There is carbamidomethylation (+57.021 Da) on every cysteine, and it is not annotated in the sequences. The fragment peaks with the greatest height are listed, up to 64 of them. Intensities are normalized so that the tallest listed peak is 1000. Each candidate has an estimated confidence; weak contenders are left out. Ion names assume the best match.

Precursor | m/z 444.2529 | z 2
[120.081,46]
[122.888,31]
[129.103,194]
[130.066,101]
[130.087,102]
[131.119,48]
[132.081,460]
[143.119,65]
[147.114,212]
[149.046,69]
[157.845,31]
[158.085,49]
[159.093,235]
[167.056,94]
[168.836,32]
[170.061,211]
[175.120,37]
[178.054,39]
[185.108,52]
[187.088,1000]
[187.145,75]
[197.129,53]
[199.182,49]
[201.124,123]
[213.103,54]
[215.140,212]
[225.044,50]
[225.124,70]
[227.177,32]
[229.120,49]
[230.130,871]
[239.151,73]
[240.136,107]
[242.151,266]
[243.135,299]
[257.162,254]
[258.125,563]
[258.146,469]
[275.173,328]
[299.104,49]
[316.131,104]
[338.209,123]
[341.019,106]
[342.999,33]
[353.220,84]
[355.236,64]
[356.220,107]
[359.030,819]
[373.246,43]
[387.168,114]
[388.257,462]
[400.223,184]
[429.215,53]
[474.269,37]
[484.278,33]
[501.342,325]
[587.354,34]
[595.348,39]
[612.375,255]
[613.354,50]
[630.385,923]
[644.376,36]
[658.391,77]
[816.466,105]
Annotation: 147.114 y1 +K | 275.173 y2 +Q | 388.257 y3 +L | 501.342 y4 +I | 630.385 y5 +E | 816.466 y6 +W | 258.125 b2 +AW | 387.168 b3 +E | 129.103 y1-H2O | 130.087 y1-NH3 | 257.162 y2-H2O | 258.146 y2-NH3 | 612.375 y5-H2O | 613.354 y5-NH3 | 400.223 y6-NH3++ | 230.130 a2 | 199.182 IL-CO internal | 215.140 EI-CO internal | 225.124 EI-H2O internal | 227.177 IL internal | 242.151 LQ internal | 243.135 EI internal | 316.131 WE internal | 338.209 EIL-H2O internal | 355.236 ILQ internal | 356.220 EIL internal | 429.215 WEI internal | 484.278 EILQ internal | 159.093 imm W
Best candidate: AWEILQK
Certainty: very strong
Formula: C42H66N10O11
Calculated mass: 886.4913 Da
Precursor error: -0.0 ppm
Intensity explained: 62%
Bond coverage: 6 of 6
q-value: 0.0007
Species: Kuenenia stuttgartiensis
Residues whose order the peaks leave open: none

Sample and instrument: Organism of origin: Candidatus Kuenenia stuttgartensis. Recorded for this sample: run type: fraction series; strain: CSTR1; material: cell extract; extract: size exclusion fraction F4 (0.5 mL); fraction: F4. Digestion: trypsin. Which instrument and fragmentation? Orbitrap Fusion and HCD.